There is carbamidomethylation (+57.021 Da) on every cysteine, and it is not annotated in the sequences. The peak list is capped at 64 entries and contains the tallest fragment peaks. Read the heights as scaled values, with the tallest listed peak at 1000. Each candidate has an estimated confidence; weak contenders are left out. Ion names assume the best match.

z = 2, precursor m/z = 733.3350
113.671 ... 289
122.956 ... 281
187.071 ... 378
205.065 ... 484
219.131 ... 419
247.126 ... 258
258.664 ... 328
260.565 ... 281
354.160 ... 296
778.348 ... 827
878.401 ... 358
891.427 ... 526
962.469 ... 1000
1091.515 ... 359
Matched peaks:
m/z 778.35: y6
m/z 891.43: y7
m/z 962.47: y8
m/z 1091.52: y9
m/z 187.07: b2
Proposed peptide: GESTEALCSENIR
Assignment confidence: highly likely
Formula: C57H96N18O25S; Calculated monoisotopic mass: 1464.6515 Da; Precursor error: +2.7 ppm; Explained intensity: 51%; Backbone bonds with an ion: 5 of 12; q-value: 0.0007; Protein: Aminotransferase class I/classII large domain-containing protein (LOC112275594, A0A2K1L488); Residues: 1021-1033; Taxon: Physcomitrium patens; Observed mass: 1464.655 Da

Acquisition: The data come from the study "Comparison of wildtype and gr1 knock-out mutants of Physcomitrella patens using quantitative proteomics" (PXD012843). Organism of origin: Physcomitrium patens. Conditions of this sample: material: protonema; treatment: low light; mixed genotypes: wild type background (plastid roGFP2 sensor line) and gr1 knockout. The protease here was trypsin. Fragmentation was carried out by HCD, with Q Exactive as the instrument.